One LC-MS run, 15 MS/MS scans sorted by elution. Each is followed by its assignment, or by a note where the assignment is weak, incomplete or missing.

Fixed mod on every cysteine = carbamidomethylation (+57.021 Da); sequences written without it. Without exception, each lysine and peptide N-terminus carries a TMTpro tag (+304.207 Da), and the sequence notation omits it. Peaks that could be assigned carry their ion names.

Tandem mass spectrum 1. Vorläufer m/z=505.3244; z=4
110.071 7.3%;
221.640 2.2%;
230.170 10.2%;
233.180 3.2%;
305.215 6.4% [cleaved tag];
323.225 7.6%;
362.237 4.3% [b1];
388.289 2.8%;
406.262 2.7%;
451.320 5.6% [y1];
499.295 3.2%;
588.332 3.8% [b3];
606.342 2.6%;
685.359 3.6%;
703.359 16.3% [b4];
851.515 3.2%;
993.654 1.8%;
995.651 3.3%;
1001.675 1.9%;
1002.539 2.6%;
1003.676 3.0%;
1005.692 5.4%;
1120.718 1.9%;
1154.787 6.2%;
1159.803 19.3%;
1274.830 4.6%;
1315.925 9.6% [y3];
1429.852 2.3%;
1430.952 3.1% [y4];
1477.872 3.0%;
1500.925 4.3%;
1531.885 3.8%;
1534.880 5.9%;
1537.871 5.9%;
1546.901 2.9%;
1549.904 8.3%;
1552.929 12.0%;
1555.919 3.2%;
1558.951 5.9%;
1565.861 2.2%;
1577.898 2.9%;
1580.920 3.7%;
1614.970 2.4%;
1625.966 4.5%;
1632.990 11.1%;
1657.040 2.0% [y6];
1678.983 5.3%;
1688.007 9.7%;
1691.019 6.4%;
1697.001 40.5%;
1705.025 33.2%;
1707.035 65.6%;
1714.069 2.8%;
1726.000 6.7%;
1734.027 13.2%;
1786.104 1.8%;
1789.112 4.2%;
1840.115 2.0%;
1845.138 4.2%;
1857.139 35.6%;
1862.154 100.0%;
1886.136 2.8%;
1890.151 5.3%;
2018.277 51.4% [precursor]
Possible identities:
1) GPEDKKK - probable
Explained intensity: 16% | Stretches of unproven order: P2-E3

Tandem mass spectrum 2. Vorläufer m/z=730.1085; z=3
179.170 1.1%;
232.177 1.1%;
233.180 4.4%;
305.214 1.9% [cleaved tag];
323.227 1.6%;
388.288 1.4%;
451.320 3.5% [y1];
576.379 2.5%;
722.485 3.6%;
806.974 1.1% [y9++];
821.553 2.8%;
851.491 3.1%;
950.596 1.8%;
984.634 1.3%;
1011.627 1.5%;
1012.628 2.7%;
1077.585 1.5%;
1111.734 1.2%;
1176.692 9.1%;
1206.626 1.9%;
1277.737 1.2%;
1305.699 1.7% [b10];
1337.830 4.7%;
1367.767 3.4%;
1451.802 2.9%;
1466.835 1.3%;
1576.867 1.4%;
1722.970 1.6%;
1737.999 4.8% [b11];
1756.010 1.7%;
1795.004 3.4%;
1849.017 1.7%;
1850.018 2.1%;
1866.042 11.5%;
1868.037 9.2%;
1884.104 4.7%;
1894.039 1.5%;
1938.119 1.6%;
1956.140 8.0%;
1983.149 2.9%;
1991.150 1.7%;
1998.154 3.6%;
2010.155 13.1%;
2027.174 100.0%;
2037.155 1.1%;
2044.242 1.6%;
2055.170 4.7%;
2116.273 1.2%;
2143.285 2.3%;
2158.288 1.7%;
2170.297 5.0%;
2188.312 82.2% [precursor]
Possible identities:
1) ASLSSQADLQKK - probable
Explained intensity: 28% | Stretches of unproven order: A1-L3, S4-Q10

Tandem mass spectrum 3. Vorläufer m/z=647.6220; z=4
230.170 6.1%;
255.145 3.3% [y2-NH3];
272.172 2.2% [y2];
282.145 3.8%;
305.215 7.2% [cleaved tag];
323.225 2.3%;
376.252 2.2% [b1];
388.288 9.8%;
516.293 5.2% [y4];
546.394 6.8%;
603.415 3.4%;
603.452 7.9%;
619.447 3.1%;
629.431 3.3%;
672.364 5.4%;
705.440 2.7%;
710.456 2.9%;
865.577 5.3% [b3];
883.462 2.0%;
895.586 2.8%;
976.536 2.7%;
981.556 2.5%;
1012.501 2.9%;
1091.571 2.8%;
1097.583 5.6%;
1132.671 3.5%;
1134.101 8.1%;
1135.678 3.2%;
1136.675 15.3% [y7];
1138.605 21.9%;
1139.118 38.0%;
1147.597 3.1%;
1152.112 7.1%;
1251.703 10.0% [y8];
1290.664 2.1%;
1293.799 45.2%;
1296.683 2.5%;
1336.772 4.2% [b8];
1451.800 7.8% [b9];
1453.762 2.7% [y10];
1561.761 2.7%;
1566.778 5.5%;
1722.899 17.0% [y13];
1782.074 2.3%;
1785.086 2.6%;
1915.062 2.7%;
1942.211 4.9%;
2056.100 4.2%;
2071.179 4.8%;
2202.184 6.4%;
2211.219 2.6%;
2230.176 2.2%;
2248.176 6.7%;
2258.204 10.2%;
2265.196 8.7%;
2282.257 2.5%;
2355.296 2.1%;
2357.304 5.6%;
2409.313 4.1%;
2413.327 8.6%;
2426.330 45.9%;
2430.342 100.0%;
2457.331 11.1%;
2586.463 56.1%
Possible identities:
1) AGKPTASDDTSKPFPR - probable
Explained intensity: 14% | Source protein: Tyrosine-protein kinase (Abl2, F1M0N1) | Taxon: Rattus norvegicus | Stretches of unproven order: G2-K3, P4-A6, S7-D8, T10-K12, P13-F14, P15-R16

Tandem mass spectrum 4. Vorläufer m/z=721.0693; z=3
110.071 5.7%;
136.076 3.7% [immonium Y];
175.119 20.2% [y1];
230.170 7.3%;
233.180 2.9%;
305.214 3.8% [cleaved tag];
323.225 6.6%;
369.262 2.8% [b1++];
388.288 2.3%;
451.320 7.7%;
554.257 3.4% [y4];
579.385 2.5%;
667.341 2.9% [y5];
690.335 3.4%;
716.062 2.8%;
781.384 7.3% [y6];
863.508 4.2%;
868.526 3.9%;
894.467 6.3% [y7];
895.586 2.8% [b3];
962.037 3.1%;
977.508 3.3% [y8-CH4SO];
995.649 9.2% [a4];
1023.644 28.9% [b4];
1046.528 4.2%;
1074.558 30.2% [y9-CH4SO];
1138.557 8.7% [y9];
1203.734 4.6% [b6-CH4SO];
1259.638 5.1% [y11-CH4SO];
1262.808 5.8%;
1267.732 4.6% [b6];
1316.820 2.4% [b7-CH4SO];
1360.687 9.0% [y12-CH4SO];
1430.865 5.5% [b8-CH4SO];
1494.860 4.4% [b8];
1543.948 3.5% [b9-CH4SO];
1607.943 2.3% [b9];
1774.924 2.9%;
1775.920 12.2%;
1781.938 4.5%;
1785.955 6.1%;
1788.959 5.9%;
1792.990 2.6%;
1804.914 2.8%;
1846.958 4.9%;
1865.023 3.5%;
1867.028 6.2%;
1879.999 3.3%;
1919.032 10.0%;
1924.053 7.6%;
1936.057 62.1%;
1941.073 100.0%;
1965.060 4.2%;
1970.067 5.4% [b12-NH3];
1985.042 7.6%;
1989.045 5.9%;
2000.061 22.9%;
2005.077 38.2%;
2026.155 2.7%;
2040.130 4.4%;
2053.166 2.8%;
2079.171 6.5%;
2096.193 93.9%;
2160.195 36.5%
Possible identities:
1) KTGQPM(ox)INLYTDR - probable
Explained intensity: 26% | Stretches of unproven order: T2-G3, P5-M6, Y10-D12

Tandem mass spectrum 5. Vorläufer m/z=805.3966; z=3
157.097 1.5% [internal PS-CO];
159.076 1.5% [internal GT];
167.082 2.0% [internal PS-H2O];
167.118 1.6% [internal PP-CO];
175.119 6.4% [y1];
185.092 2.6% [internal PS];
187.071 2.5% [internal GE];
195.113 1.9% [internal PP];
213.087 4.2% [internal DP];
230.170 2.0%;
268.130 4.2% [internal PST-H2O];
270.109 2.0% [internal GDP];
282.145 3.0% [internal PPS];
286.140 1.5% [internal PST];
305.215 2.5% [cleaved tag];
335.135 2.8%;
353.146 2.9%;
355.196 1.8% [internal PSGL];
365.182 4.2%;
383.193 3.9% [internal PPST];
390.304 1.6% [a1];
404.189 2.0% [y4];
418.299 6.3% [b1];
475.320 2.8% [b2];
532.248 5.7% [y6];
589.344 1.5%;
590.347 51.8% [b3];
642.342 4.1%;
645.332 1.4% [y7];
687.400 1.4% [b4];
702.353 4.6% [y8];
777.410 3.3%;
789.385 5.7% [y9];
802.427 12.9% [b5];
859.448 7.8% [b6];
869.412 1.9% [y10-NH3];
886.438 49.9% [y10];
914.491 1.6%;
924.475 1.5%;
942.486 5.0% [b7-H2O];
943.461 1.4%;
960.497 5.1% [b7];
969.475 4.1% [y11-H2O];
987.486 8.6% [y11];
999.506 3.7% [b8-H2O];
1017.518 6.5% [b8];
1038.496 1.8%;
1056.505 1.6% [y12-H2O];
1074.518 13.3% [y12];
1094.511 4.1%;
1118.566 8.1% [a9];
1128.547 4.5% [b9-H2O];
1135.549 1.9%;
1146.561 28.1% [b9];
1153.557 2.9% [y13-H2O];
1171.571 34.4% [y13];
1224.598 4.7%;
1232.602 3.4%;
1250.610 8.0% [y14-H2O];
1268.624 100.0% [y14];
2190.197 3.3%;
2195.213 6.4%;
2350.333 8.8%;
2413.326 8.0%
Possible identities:
1) LGDPDGTGEPPSTPSGLGAGGDR - confident
Explained intensity: 86% | Source protein: DM1 locus, WD repeat containing (Dmwd, F1M3D2) | Taxon: Rattus norvegicus | Stretches of unproven order: G18-A19, G20-D22

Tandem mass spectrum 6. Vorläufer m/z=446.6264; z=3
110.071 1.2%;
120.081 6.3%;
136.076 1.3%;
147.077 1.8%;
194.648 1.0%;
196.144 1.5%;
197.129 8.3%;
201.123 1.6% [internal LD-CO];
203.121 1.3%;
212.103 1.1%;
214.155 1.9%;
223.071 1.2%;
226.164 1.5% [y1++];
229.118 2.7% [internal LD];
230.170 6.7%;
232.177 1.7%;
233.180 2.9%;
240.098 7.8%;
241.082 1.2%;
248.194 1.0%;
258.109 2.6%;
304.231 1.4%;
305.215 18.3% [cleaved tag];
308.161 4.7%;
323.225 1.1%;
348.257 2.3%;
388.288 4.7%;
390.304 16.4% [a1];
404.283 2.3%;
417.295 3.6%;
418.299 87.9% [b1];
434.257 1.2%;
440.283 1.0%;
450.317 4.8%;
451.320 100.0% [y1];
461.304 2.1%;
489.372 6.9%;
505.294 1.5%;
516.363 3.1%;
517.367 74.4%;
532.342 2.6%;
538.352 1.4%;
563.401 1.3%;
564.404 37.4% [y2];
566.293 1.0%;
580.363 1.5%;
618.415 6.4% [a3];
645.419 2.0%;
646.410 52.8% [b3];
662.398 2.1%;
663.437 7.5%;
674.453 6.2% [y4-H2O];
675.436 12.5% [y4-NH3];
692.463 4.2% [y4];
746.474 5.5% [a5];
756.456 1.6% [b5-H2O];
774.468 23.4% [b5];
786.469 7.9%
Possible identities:
1) LLDGALK - likely

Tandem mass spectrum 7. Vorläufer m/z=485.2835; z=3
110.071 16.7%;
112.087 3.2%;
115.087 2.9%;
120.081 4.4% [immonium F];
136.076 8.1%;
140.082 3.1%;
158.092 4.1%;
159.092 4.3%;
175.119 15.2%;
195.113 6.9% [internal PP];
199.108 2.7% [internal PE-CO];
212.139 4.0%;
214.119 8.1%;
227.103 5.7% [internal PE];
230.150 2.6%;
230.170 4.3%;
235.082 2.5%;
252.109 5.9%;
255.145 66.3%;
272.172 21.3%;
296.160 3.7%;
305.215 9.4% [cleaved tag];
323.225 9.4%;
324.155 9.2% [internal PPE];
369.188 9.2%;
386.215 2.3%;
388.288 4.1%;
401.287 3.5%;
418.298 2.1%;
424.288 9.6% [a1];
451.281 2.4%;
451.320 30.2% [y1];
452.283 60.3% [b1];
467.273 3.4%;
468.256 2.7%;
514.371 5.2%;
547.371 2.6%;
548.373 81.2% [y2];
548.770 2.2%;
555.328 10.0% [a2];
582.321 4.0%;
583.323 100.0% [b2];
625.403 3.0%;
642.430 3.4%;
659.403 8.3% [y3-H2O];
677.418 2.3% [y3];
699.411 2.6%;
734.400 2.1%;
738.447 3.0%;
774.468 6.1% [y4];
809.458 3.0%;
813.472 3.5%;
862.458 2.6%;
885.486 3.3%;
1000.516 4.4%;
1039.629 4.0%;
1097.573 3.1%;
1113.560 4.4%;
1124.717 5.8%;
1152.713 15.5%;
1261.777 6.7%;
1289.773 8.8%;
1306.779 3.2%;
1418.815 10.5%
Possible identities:
1) FMPPEPK - confident
Explained intensity: 52% | Source protein: Acetylcholinesterase (Ache, P37136) | Taxon: Rattus norvegicus | Stretches of unproven order: none

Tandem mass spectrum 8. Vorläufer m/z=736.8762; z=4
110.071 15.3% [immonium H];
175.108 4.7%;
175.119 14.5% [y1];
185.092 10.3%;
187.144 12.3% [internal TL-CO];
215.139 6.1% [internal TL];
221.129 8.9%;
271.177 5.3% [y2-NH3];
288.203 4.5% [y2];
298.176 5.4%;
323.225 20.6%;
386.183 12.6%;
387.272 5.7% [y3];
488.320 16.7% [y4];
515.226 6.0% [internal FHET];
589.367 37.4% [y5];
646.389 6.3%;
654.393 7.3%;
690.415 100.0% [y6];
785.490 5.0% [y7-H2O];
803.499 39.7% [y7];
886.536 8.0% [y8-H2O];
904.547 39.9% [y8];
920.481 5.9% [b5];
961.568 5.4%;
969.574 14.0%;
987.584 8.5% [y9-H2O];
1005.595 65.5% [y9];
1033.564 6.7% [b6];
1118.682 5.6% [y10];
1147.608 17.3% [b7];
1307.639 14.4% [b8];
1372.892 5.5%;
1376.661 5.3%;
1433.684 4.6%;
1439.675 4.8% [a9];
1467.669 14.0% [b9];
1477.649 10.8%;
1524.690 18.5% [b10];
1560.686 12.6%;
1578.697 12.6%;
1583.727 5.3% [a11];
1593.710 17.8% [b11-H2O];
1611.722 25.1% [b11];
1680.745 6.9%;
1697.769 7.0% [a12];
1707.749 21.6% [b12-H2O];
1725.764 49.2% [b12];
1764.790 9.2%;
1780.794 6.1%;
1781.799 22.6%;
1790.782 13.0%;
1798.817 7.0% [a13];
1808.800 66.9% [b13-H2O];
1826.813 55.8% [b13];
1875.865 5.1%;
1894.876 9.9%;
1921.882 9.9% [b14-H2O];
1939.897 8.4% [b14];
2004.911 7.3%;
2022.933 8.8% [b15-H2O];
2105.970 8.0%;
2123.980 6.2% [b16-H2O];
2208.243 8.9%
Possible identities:
1) TFHETLNCCGSNTLTTLTTTVLR - confident
Explained intensity: 76% | Stretches of unproven order: T1-T5

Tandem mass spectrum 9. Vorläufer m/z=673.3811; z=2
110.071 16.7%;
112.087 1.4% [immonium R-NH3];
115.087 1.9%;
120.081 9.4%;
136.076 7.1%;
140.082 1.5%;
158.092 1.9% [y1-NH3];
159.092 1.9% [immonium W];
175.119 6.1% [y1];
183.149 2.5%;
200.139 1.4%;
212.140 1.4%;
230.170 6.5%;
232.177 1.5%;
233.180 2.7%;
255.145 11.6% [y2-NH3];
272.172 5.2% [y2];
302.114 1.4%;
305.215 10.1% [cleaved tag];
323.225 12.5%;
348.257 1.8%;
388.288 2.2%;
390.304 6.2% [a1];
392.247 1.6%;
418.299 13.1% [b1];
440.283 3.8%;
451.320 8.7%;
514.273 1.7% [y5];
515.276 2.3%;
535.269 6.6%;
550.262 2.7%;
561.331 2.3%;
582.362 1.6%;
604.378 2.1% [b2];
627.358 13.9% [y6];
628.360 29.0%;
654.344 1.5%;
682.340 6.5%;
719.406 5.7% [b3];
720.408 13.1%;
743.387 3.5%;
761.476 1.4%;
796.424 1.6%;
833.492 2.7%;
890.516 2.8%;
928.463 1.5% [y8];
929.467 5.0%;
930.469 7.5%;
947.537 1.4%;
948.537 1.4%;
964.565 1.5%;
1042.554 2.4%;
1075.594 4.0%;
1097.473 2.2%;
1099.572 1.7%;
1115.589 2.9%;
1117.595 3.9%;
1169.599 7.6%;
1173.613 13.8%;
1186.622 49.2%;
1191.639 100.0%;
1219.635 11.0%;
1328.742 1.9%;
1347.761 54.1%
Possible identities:
1) IWDIGGQPR - possible
2) LWDIGGQPR - possible
Leucine and isoleucine cannot be told apart here.

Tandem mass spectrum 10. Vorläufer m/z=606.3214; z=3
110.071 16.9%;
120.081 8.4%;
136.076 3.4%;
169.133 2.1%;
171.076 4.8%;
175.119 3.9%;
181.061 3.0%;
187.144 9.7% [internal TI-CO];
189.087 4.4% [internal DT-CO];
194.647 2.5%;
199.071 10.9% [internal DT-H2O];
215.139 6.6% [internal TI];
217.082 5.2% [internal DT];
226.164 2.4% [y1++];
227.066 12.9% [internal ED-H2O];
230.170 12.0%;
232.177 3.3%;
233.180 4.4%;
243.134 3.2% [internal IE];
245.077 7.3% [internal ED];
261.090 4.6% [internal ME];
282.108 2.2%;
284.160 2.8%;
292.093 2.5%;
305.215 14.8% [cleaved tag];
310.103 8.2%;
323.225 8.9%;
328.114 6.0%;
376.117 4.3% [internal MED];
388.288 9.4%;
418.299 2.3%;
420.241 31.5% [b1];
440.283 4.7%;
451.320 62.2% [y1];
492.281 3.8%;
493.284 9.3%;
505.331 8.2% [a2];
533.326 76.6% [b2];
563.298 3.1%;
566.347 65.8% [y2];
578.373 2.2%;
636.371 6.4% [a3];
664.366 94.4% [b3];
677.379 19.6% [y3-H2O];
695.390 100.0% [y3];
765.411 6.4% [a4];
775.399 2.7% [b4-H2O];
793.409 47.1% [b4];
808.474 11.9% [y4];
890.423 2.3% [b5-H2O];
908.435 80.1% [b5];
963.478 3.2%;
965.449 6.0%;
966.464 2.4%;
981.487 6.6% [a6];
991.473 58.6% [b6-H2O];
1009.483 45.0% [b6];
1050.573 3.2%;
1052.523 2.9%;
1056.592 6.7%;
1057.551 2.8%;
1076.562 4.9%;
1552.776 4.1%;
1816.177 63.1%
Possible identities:
1) DIMEDTIEDK - confident
Explained intensity: 78% | Source protein: Syntaxin-binding protein 1 (Stxbp1, P61765) | Taxon: Rattus norvegicus | Stretches of unproven order: none

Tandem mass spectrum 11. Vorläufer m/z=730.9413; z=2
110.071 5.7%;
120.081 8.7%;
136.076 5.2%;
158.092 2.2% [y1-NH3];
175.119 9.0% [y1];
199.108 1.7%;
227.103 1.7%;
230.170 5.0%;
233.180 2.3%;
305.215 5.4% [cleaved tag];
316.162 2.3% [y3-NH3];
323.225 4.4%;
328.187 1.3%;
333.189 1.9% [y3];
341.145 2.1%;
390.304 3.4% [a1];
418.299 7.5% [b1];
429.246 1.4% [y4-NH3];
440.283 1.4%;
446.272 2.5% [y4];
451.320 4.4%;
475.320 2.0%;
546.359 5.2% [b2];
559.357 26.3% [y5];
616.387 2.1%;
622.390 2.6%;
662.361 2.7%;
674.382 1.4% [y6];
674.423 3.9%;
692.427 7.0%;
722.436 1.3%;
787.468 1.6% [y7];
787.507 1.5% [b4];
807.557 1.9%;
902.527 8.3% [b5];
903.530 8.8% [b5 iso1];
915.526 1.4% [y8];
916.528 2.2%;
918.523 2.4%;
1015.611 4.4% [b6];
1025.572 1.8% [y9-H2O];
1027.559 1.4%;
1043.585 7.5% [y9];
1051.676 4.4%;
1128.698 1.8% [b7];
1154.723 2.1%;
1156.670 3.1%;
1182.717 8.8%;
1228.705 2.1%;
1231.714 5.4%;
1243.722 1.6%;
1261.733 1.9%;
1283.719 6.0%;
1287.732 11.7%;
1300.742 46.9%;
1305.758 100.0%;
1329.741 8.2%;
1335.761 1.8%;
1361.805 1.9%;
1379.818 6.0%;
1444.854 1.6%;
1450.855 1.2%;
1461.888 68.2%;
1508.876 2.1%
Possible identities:
1) LQQLDILGTR - confident
Explained intensity: 23% | Source protein: F-box/LRR-repeat protein 4 (Fbxl4, F7FMX3) | Taxon: Rattus norvegicus | Stretches of unproven order: G8-T9

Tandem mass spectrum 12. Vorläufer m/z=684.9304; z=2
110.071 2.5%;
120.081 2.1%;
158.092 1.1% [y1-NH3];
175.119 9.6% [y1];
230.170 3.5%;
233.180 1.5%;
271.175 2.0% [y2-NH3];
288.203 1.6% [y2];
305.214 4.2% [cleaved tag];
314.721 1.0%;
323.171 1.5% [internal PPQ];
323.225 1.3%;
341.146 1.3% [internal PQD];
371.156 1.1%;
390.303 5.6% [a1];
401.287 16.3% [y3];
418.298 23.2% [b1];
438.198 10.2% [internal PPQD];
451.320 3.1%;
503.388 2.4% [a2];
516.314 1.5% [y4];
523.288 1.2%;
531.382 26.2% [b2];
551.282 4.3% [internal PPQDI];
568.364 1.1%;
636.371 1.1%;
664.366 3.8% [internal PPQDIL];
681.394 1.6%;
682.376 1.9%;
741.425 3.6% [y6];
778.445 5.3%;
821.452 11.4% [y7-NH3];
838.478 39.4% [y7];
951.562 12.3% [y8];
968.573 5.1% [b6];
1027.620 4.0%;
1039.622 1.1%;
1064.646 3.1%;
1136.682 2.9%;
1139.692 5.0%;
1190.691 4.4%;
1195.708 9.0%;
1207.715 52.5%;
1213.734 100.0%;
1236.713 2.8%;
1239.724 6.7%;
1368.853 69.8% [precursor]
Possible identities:
1) LIPPQDILR - confident
Explained intensity: 54% | Source protein: Exocyst complex component 4 (Exoc4, Q62824) | Taxon: Rattus norvegicus | Stretches of unproven order: P4-Q5

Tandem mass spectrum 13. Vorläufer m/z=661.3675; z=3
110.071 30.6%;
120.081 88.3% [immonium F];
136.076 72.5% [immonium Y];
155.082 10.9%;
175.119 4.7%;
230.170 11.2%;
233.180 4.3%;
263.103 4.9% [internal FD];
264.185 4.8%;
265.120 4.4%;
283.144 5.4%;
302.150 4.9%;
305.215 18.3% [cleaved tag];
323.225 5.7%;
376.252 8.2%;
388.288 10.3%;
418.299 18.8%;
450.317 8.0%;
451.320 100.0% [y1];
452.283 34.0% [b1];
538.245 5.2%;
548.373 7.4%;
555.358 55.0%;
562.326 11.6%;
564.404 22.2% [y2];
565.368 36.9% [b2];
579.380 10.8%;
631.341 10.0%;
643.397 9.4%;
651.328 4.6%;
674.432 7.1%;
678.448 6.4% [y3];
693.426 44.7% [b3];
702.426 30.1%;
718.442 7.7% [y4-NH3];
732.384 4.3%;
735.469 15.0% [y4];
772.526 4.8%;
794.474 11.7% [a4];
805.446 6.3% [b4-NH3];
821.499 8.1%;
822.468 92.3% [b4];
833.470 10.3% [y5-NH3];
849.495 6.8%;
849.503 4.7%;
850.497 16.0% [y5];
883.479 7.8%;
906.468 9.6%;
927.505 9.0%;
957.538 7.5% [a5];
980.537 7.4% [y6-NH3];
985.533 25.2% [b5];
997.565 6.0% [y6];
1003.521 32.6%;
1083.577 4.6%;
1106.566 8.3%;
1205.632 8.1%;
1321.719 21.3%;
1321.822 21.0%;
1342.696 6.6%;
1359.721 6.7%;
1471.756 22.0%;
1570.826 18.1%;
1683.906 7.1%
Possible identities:
1) FLQEYFDGNLK - confident
Explained intensity: 56% | Source protein: Protein disulfide-isomerase A3 (Pdia3, P11598) | Taxon: Rattus norvegicus | Stretches of unproven order: none

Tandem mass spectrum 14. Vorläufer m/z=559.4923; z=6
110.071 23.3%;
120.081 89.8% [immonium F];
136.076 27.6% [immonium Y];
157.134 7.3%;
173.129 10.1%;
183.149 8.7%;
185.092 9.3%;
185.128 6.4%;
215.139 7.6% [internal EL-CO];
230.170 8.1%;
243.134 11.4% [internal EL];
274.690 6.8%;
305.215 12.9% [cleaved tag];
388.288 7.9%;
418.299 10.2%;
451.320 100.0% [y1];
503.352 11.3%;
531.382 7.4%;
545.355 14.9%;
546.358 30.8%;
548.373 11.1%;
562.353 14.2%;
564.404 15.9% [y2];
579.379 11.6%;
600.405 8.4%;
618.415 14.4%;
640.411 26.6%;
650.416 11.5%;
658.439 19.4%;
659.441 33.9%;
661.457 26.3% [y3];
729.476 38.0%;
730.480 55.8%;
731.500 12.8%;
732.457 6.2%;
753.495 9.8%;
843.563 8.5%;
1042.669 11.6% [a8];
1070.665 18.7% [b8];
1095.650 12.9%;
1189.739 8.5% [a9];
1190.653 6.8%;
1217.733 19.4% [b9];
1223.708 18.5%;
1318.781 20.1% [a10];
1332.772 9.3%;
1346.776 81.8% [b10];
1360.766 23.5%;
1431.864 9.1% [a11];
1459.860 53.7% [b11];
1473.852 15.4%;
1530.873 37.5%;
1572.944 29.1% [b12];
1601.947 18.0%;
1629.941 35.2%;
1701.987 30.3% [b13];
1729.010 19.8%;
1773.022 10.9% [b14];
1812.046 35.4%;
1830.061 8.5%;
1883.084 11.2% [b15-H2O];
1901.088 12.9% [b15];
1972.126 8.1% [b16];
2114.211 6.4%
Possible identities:
1) GIIRPGTAFELLEAQAATGYVIDPIK - probable
Explained intensity: 47% | Source protein: Plectin (Plec, P30427) | Taxon: Rattus norvegicus | Stretches of unproven order: G1-A8, A17-D23

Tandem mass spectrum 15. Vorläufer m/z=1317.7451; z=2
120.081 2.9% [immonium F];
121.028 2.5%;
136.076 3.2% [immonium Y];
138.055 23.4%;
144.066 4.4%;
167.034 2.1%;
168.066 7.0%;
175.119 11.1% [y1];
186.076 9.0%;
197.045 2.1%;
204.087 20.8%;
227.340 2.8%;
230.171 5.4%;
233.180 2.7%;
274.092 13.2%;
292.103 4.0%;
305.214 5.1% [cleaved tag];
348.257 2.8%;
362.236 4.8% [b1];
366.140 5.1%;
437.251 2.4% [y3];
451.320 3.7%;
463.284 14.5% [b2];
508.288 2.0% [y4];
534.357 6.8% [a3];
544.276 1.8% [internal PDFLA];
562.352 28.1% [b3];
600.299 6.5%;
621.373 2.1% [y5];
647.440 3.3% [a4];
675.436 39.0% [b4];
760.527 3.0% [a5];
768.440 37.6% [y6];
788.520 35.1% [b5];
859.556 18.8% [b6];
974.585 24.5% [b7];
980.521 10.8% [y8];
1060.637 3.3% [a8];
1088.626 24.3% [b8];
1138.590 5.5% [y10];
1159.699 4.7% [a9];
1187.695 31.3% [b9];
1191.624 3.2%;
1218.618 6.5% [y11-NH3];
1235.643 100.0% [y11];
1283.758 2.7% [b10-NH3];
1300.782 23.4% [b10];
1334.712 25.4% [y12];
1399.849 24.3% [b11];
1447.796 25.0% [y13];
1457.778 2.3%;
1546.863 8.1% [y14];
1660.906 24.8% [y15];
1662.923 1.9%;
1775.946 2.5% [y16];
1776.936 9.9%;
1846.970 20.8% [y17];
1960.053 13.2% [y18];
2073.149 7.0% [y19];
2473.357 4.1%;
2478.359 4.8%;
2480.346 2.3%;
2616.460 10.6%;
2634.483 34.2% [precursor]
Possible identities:
1) GTVLLADNVIVPGTPDFLAYVR - confident
Explained intensity: 80% | Source protein: Catechol O-methyltransferase (Comt, P22734) | Taxon: Rattus norvegicus | Stretches of unproven order: G13-T14, P15-D16, Y20-V21

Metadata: Sampled organism(s): Rattus norvegicus. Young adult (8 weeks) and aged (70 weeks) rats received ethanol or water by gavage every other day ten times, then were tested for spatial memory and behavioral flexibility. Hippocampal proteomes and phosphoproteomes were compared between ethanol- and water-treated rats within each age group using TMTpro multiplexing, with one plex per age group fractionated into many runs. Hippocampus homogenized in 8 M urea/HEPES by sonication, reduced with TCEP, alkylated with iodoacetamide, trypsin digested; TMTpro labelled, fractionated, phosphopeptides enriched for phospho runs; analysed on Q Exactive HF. The sample: material: hippocampus; time: young adult (8 weeks old at start); tmt mix: ethanol gavage and water gavage rats; fraction: 11. Enzyme used for proteolysis: trypsin. MS used: Q Exactive HF.